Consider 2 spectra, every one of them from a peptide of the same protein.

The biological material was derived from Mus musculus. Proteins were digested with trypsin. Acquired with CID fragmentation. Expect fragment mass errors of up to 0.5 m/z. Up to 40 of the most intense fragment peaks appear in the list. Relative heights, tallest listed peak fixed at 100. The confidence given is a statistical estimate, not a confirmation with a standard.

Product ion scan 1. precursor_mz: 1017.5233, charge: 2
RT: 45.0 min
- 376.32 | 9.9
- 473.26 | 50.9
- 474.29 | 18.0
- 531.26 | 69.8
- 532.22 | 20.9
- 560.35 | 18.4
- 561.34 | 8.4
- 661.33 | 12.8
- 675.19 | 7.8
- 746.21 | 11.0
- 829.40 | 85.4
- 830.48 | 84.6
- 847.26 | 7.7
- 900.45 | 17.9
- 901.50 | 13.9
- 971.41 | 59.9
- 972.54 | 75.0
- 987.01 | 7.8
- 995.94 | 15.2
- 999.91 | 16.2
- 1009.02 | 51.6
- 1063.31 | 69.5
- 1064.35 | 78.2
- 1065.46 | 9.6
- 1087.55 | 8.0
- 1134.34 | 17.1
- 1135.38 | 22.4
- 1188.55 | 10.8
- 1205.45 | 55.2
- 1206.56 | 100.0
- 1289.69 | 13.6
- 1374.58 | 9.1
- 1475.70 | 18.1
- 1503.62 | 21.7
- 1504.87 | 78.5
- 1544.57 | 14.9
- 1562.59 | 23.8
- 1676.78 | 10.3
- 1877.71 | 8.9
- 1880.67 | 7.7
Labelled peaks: 376.32 [y1], 473.26 [y2], 474.29 [y2 M+1], 531.26 [b3], 532.22 [b3 M+1], 560.35 [y3], 561.34 [y3 M+1], 661.33 [y4], 675.19 [b5], 746.21 [b6], 829.40 [y6], 847.26 [b7], 900.45 [y7], 971.41 [y8], 1063.31 [b9], 1134.34 [b10], 1205.45 [b11], 1503.62 [y14]
Peptide call: [+229.1629]-EGDGSATTDAAPATSPK[+229.1629]
Certainty: firm, 99%

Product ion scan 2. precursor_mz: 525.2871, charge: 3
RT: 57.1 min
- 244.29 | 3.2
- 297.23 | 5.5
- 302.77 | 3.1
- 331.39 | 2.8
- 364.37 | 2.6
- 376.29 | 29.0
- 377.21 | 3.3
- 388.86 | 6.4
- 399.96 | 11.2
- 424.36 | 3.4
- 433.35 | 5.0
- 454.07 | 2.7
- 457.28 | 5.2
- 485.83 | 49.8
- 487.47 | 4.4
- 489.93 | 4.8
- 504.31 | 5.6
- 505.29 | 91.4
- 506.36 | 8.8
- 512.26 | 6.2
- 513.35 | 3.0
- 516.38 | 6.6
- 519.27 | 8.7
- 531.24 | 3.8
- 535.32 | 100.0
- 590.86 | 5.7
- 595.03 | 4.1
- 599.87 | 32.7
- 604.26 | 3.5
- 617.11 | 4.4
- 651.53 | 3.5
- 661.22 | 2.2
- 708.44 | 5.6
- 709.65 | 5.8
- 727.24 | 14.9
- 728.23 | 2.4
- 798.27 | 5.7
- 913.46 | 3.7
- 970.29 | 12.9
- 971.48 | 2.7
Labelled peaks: 302.77 [y3 2+], 376.29 [y1], 377.21 [y1 M+1], 388.86 [y5 2+], 399.96 [b6 2+], 424.36 [y6 2+], 457.28 [b7 2+], 485.83 [b8 2+], 505.29 [y2], 506.36 [y2 M+1], 519.27 [prec-H2O 3+], 531.24 [b3], 535.32 [b9 2+], 599.87 [b10 2+], 604.26 [y3], 661.22 [y4], 727.24 [b5], 728.23 [b5 M+1], 798.27 [b6], 913.46 [b7], 970.29 [b8], 971.48 [b8 M+1]
Peptide call: [+229.1629]-DDAPVADGVEK[+229.1629]
Certainty: firm, 99%

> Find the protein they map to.
Neuromodulin (Gap43, P06837).

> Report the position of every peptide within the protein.
DDAPVADGVEK (70-80), EGDGSATTDAAPATSPK (82-98).

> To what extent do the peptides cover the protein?
The coverage comes to 28 of 227 residues, or 12%.